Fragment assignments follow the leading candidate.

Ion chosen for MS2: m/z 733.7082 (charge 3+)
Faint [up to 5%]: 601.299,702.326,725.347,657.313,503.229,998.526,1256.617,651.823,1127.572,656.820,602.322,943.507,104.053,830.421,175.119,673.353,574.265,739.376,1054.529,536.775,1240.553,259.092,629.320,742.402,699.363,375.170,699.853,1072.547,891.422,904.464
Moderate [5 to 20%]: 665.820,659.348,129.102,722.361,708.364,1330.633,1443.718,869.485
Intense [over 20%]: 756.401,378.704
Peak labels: imm(M) at 104.053 | y1 at 175.119 | internal EE at 259.092 | b3 at 375.170 | y7++ at 378.704 | b4 at 503.229 | b9++ at 536.775 | b5 at 574.265 | b10++ at 601.299 | y5 at 602.322 | b11-H2O++ at 656.820 | b11-NH3++ at 657.313 | y6 at 659.348 | b11++ at 665.820 | b6 at 702.326 | b12++ at 722.361 | y7-NH3 at 739.376 | y7 at 756.401 | b7 at 830.421 | y8 at 869.485 | y16-NH3++ at 904.464 | b8 at 943.507 | y9 at 998.526 | b9-H2O at 1054.529 | b9 at 1072.547 | y10 at 1127.572 | y11 at 1256.617 | b11 at 1330.633 | b12 at 1443.718
Best candidate: MDKQAQKIEEEIPGAQVER [very high]
Modifications: none
Theoretical neutral mass: 2198.1001 Da
Intensity explained: 86%
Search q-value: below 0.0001
Species: Cellulophaga lytica
Neutral mass: 2198.103 Da
Order not shown by the fragments: M1-K3, A15-E18

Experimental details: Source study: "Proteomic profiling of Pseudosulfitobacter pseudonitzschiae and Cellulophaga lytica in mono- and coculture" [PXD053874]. The study covers Cellulophaga lytica and Pseudosulfitobacter pseudonitzschiae. Sample conditions: material: cells from agar colonies; medium: RMAR agar (1.2% agar). The proteins were cleaved with trypsin. The instrument in this experiment was Orbitrap Exploris 480; ions were fragmented by HCD.